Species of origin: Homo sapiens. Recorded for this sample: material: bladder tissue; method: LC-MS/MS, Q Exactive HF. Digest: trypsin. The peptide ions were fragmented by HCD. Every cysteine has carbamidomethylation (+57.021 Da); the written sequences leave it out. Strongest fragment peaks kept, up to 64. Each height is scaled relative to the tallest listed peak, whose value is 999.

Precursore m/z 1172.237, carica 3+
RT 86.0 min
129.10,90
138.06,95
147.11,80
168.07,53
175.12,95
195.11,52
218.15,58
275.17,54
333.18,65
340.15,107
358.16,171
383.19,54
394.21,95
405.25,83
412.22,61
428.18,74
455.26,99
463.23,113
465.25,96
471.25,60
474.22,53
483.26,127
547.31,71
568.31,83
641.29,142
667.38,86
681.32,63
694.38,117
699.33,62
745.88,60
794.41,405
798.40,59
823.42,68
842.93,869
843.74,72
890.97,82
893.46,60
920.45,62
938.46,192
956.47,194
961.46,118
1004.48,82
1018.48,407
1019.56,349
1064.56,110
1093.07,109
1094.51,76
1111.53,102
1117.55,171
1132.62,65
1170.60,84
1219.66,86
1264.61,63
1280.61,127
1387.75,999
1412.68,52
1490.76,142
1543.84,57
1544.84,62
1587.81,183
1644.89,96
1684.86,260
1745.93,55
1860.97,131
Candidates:
1. ELDLPSQDNVSLTSTETPPPLYVGPCQLGMQK | 90%
Elemental formula: C152H244N38O53S2
Bond coverage: 14 of 31
Protein match: Inactive rhomboid protein 1 (RHBDF1, Q96CC6)
Location: 123-154
Organism: Homo sapiens
Neutral mass: 3513.689 Da
Fragment matches:
- 129.10: y1-H2O
- 147.11: y1
- 195.11: PP internal
- 275.17: y2
- 340.15: b3-H2O
- 358.16: b3
- 405.25: PPPL internal
- 428.18: PSQD internal
- 463.23: y4
- 471.25: b4
- 568.31: PPPLY internal
- 641.29: PSQDNV internal
- 667.38: PPPLYV internal
- 745.88: y13 2+
- 794.41: y14 2+
- 842.93: y15 2+
- 893.46: y16 2+
- 961.46: y8
- 1018.48: y9
- 1094.51: b10-NH3
- 1111.53: b10
- 1117.55: y10
- 1280.61: y11
- 1490.76: y13
- 1587.81: y14
- 1684.86: y15